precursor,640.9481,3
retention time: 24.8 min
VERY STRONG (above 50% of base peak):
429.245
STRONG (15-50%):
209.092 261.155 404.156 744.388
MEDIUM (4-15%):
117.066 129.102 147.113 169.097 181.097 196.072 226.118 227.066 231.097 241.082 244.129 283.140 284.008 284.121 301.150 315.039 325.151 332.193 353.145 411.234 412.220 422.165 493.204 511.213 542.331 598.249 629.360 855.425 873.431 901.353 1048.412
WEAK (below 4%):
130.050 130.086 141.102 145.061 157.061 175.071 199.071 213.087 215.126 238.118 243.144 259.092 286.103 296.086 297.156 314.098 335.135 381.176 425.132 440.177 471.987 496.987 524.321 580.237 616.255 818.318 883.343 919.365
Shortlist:
1) EPGSSASSDTEEDSLPANK: 99%
Modified residues: none
Formula: C76H121N21O37
Monoisotopic mass: 1919.8232 Da
Precursor error: -0.4 ppm
Share of listed intensity explained: 74%
Source protein: Mesoderm induction early response protein 2 (MIER2, Q8N344)
Position in protein: 174-192
Assigned peaks: int GS-CO = 117.066; y_1-H2O+ = 129.102; y_1-NH3+ = 130.086; int PA-CO = 141.102; int GS = 145.061; y_1+ = 147.113; int SS-H2O = 157.061; int PA = 169.097; int SS = 175.071; b_2-H2O+ = 209.092; int TE-H2O = 213.087; y_4++ = 215.126; int TE = 231.097; int EE-H2O = 241.082; y_2-H2O+ = 243.144; y_2-NH3+ = 244.129; int EE = 259.092; y_2+ = 261.155; int PAN = 283.140; b_3+ = 284.121; y_3+ = 332.193; b_4-H2O+ = 353.145; y_4-H2O+ = 411.234; y_4-NH3+ = 412.220; y_4+ = 429.245; b_5-H2O+ = 440.177; b_6-H2O+ = 511.213; y_5+ = 542.331; b_7-H2O+ = 598.249; b_7+ = 616.255; y_6+ = 629.360; y_7+ = 744.388; b_9+ = 818.318; y_8-H2O+ = 855.425; y_8+ = 873.431; b_10-H2O+ = 901.353; b_10+ = 919.365; b_11+ = 1048.412

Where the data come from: The material is from Homo sapiens. The digestion used trypsin. The peptide ions were fragmented by HCD.